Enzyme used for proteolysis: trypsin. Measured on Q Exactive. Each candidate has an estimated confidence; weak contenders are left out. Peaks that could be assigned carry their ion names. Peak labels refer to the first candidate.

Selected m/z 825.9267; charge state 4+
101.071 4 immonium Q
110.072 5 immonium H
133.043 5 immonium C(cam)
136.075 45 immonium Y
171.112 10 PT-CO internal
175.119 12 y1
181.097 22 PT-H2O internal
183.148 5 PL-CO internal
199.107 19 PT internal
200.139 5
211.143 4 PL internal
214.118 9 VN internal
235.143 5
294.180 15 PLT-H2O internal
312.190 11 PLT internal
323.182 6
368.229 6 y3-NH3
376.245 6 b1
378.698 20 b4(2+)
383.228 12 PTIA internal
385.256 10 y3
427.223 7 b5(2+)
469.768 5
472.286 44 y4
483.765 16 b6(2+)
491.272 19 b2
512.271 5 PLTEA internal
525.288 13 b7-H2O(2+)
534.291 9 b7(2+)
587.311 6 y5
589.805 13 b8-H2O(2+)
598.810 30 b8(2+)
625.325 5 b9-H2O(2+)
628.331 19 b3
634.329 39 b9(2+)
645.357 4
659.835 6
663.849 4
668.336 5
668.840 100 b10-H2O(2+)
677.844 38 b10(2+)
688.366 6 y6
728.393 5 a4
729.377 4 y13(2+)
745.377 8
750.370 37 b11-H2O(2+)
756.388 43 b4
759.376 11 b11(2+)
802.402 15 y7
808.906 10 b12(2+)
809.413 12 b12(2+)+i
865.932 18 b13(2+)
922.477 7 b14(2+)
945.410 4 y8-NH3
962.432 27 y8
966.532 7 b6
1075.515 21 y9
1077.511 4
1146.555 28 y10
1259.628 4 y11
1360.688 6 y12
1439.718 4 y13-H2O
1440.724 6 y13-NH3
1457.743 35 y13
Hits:
- [+304.2054]-ADHQPLTEASYVNIPTIALC[+57.0215]NTDSPLR: 0.80
- [+304.2054]-ADHQPLTEASYVNLPTIALC[+57.0215]NTDSPLR: 0.20
The sequence fits with Ile and with Leu.
Observed mass: 3299.678 Da